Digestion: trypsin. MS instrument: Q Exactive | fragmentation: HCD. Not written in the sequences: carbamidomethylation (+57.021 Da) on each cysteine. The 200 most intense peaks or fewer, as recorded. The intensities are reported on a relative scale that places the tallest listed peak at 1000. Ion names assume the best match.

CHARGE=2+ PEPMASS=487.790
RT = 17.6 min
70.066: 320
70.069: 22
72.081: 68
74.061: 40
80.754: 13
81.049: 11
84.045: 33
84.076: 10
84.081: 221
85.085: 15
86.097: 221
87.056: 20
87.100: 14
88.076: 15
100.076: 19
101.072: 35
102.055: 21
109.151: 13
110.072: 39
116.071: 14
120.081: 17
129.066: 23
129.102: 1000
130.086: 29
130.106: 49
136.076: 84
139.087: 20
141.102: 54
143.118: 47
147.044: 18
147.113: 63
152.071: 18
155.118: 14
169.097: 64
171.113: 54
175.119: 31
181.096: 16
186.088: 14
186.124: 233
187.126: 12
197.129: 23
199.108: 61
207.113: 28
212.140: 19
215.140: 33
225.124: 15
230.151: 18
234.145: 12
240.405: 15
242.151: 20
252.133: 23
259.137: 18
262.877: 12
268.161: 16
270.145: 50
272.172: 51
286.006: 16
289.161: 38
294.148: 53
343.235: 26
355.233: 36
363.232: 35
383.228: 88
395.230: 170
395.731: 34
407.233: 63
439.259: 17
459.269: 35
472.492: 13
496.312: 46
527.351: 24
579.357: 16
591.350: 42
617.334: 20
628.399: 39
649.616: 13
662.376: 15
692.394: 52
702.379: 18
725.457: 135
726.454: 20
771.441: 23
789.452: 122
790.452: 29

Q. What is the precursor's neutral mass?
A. In daltons, 973.565, from (m/z − 1.00728) × 2.

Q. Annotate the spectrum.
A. 147.113 y1 +K, 294.148 y2 +M[Oxidation], 407.233 y3 +I, 591.350 y5 +AI, 692.394 y6 +T, 789.452 y7 +P, 395.230 y7(2+), 186.124 b2 +GK, 129.102 y1-H2O, 130.086 y1-NH3, 230.151 y2-CH4SO, 343.235 y3-CH4SO, 527.351 y5-CH4SO, 628.399 y6-CH4SO, 725.457 y7-CH4SO, 771.441 y7-H2O, 363.232 y7-CH4SO(2+), 169.097 b2-NH3, 252.133 int(PTA-H2O), 270.145 int(PTA), 383.228 int(PTAI), 496.312 int(PTAII), 70.066 immonium P, 74.061 immonium T, 84.081 immonium K-NH3, 86.097 immonium L/I, 85.085 immonium K-NH3+i, 87.100 immonium L/I+i, 130.106 y1-H2O+i, 187.126 b2+i, 395.731 y7(2+)+i, 726.454 y7-CH4SO+i, 790.452 y7+i

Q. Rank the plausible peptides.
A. GKPTAIIM[Oxidation]K [99%]

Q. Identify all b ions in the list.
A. b2.